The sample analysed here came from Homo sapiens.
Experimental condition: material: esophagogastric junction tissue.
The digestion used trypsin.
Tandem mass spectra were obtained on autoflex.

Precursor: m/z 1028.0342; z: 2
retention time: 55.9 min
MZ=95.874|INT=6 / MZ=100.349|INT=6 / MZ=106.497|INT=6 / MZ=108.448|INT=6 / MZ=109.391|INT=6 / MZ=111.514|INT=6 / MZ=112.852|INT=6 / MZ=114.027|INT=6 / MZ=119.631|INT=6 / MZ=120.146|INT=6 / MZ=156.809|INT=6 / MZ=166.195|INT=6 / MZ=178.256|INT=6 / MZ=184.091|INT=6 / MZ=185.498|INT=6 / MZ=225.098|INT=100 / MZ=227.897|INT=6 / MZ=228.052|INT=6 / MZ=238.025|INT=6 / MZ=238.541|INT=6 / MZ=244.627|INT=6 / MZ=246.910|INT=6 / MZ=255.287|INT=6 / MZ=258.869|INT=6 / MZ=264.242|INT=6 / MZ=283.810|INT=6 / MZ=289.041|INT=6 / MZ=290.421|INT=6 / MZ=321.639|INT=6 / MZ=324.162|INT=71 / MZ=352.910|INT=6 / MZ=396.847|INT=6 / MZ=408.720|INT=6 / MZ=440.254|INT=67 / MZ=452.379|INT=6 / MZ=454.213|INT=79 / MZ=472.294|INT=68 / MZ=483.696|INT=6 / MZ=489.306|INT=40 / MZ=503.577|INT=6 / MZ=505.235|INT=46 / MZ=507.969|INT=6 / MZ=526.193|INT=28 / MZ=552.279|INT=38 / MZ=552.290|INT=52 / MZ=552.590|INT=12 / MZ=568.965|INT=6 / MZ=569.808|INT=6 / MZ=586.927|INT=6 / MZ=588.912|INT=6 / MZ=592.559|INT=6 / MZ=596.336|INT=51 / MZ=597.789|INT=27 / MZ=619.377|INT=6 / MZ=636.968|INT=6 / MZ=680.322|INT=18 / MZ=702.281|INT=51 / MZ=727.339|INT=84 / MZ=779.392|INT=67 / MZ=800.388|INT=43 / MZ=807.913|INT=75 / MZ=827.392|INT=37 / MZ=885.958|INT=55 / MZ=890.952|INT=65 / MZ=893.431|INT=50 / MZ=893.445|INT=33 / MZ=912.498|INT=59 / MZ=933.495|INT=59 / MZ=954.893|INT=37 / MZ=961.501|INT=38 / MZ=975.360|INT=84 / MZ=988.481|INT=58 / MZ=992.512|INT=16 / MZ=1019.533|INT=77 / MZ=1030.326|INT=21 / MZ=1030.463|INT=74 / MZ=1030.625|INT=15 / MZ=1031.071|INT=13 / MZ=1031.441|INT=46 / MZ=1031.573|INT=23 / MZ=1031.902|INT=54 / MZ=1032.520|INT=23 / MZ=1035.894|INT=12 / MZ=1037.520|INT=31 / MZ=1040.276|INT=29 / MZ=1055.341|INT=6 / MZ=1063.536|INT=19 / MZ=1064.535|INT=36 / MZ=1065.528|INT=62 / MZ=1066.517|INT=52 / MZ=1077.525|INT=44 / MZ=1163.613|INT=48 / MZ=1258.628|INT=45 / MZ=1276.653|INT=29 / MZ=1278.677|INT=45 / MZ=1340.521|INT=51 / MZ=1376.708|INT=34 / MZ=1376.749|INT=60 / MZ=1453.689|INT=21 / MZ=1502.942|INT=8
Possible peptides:
* HSVEVQVNVMSENILTGAK (0.99)
Modified residues: none | Formula: C87H147N25O30S | Calculated monoisotopic mass: 2054.0466 Da | Backbone bonds with an ion: 9 of 18 | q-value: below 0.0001 | Protein: Cytosolic acyl coenzyme A thioester hydrolase (ACOT7, O00154) | Position in protein: 134-152 | Protein's organism: Homo sapiens | Order not fixed by the main ion series: H1-S2, E4-V5, Q6-V7, M10-N13, L15-T16, G17-K19
Identified fragments:
y5+	489.306
y10+	1063.536
y12+ +NV	1276.653
b2+ +HS	225.098
b3+ +V	324.162
b5+ +EV	552.279
b7+ +QV	779.392
b8+ +N	893.445
b9+ +V	992.512
b13+	1453.689
b13++	727.339
b16++ +ILT	890.952
y12-H2O+	1258.628
p-NH3++	1019.533